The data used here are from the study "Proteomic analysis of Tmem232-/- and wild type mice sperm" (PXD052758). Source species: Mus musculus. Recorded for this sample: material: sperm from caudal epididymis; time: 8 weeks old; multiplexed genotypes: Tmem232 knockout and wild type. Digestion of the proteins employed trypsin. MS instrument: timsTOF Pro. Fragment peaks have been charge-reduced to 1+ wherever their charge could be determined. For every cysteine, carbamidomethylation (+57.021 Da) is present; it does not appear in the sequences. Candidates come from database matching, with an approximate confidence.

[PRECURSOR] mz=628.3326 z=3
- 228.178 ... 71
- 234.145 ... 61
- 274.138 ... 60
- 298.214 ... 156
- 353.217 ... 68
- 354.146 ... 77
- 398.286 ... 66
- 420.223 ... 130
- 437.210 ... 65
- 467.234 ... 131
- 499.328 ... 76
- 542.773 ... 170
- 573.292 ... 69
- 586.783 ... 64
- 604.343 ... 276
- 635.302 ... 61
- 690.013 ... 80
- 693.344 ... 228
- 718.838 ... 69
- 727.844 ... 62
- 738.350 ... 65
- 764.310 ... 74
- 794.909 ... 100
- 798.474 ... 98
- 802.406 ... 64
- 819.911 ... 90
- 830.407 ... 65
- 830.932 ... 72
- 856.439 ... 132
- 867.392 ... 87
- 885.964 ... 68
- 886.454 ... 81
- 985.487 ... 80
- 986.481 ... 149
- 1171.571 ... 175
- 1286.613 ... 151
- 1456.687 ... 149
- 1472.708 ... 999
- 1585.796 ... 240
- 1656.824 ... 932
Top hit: LIALSVDSVEDHLAWSK (99%)
Precursor error: -4.1 ppm | Explained intensity: 67% | Cleavages seen: 12 of 16 | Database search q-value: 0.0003 | Species: Mus musculus
Peak labels: 234.145 (y2), 420.223 (y3), 604.343 (y5), 856.439 (y7), 985.487 (y8), 542.773 (y9(2+)), 1171.571 (y10), 1286.613 (y11), 693.344 (y12(2+)), 1472.708 (y13), 1585.796 (y14), 1656.824 (y15), 298.214 (b3), 635.302 (y11-NH3(2+)), 727.844 (y13-H2O(2+)), 819.911 (y15-H2O(2+))